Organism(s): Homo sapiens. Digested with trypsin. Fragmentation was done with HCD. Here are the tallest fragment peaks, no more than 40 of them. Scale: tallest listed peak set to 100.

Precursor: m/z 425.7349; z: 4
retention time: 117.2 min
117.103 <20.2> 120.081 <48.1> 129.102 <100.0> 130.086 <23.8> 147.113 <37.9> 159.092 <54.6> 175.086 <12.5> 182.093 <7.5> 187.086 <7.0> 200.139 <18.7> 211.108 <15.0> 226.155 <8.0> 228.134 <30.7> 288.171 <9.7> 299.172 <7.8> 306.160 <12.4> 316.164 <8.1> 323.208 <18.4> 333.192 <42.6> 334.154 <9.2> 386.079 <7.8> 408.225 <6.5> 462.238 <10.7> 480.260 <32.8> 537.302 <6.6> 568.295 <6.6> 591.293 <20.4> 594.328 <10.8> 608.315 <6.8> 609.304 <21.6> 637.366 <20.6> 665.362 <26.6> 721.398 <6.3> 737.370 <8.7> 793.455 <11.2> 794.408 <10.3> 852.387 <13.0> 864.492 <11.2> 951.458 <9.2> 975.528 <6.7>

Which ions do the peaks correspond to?
ion	m/z
y1-H2O	129.102
imm. W	159.092
imm. F	120.081
y2	333.192
y1	147.113
y3	480.260
b2	228.134
y1-NH3	130.086
y4	609.304
y4-H2O	591.293
a2	200.139
int. KPP	323.208
b2-NH3	211.108
y7	852.387
int. FW-CO	306.160
int. PPKVDG	594.328
int. FW	334.154
y8	951.458
y2-NH3	316.164
int. KP	226.155
b3	299.172
int. PPKVD	537.302

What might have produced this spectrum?
VQAKPPKVDGAEFWK - 99%

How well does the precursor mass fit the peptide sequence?
Calculation gives m/z 425.7346, hence an error of +0.7 ppm.